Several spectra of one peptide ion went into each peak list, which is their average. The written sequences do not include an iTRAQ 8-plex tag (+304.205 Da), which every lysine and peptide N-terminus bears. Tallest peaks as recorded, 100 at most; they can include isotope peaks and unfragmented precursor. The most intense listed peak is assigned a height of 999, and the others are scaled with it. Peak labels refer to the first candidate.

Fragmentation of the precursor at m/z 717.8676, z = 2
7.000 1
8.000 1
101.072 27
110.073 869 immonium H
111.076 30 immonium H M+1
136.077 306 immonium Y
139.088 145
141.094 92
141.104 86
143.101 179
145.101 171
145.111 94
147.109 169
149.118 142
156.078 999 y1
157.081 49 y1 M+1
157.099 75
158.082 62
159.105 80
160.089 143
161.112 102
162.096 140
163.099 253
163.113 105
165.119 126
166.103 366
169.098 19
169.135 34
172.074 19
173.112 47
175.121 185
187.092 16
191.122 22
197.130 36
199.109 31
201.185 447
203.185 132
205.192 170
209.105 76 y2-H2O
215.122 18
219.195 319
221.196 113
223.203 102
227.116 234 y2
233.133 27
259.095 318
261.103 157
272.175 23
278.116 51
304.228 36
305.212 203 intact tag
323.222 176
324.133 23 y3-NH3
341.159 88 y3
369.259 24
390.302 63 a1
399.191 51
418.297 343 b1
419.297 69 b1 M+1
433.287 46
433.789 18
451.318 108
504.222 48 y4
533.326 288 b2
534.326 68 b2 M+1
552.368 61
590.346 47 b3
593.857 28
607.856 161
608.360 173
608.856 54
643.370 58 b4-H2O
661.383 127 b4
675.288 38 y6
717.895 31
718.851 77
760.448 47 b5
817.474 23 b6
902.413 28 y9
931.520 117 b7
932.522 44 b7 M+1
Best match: IN[+0.9840]GAVGNYNAH
How sure: almost certain
Other candidates: n/a
Mods: deamidation on N2; Theoretical neutral mass: 1433.7206 Da; Intensity explained: 42%; Backbone bonds with an ion: 10 of 10; Protein's organism: Escherichia coli; Order taken from the database: none

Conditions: The sample analysed here came from Escherichia coli. Acquired with HCD fragmentation.